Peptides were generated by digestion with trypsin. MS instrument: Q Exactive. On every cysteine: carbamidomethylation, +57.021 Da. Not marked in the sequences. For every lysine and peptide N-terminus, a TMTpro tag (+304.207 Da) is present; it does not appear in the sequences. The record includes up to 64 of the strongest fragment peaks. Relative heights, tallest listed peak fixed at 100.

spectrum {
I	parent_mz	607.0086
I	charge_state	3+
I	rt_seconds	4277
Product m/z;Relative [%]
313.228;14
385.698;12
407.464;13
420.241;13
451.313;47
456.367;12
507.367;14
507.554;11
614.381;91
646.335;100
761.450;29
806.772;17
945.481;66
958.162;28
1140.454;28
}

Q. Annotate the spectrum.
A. 420.241 [b1] | 614.381 [y2] | 646.335 [b3] | 761.450 [y3] | 945.481 [b6]

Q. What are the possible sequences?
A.
1. DPEIADLFYK [99%]